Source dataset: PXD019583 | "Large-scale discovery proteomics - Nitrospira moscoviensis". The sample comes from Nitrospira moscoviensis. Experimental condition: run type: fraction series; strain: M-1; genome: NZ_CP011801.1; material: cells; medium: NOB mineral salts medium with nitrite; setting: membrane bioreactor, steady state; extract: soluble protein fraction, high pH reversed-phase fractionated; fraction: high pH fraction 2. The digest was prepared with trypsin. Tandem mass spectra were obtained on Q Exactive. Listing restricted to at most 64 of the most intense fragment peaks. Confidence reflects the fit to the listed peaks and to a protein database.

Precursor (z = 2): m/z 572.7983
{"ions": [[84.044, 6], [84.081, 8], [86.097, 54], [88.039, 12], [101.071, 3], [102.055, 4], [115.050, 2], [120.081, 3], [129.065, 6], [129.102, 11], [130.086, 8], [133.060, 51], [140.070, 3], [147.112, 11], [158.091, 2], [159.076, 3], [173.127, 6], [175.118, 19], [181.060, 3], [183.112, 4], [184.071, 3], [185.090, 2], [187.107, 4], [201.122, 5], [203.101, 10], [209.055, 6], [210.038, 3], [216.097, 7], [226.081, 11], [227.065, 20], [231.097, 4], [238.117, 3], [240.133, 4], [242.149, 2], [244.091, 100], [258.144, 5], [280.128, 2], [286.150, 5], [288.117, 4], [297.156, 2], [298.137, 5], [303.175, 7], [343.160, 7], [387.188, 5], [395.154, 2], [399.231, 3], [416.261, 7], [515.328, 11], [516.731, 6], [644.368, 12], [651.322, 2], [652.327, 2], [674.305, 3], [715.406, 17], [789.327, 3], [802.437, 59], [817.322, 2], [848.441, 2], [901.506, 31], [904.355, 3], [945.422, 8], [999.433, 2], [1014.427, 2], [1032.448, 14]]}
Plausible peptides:
1. DQVSAEVLQR (prob. 0.99)
Bond coverage: 8 of 9; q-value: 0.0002; Protein: Putative Efflux transporter, membrane fusion protein (NITMOv2_4292, A0A0K2GIH5); Precursor neutral mass: 1143.582 Da; Order not shown by the fragments: D1-Q2
Peak assignments: 175.118 y1, 303.175 y2, 416.261 y3, 515.328 y4, 644.368 y5, 715.406 y6, 802.437 y7, 901.506 y8, 244.091 b2, 343.160 b3, 158.091 y1-NH3, 286.150 y2-NH3, 399.231 y3-NH3, 226.081 b2-H2O, 227.065 b2-NH3, 88.039 a1, 216.097 a2, 159.076 int(SA), 187.107 int(VS), 240.133 int(VSA-H2O), 242.149 int(LQ), 258.144 int(VSA), 288.117 int(SAE), 387.188 int(VSAE), 84.044 imm(E-H2O), 86.097 imm(L/I), 101.071 imm(Q), 102.055 imm(E)